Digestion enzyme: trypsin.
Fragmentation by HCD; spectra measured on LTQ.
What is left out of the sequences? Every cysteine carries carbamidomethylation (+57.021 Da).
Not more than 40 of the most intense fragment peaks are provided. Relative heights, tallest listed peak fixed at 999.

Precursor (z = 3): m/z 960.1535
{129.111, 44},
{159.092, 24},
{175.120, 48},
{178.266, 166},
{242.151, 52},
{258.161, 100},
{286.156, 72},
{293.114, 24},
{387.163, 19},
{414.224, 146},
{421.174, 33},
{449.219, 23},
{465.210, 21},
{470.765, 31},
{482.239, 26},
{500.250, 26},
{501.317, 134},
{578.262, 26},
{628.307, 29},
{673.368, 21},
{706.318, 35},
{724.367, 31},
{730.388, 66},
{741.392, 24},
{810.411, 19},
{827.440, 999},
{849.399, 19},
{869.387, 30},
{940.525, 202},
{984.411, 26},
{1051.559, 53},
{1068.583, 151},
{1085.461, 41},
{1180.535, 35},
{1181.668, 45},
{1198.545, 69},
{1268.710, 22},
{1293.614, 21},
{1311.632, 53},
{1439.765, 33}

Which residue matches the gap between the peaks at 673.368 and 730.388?
The spacing comes out at 57.020. That corresponds to glycine (G), residue mass 57.021.

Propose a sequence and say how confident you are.
  WVYEQYDTLIQGNSLQLPGGDAGVVR, very strong, 99%

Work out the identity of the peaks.
- Imm-W, 159.09
- y1, 175.12
- internal IQ, 242.15
- a2, 258.16
- b2, 286.16
- internal YE, 293.11
- internal QGNS, 387.16
- y9(2+), 414.22
- internal YEQ, 421.17
- b3, 449.22
- y10(2+), 470.77
- y5, 501.32
- b4, 578.26
- y7, 673.37
- b5, 706.32
- y8, 730.39
- y9-17, 810.41
- y9, 827.44
- b6, 869.39
- y10, 940.53
- b7, 984.41
- y11-17, 1051.56
- y11, 1068.58
- b8, 1085.46
- b9-18, 1180.54
- y12, 1181.67
- b9, 1198.55
- y13, 1268.71
- b10-18, 1293.61
- b10, 1311.63
- y15, 1439.77

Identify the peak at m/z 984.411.
That's b7 at m/z 984.411, in other words the first 7 residues (WVYEQYD), charge 1+.

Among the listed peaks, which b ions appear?
b2, b3, b4, b5, b6, b7, b8, b9 and b10.

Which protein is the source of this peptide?
Phosphoribosylformylglycinamidine synthase subunit PurL (purL, Q2K7X0), residues 419 to 444.

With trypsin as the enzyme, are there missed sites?
No missed sites.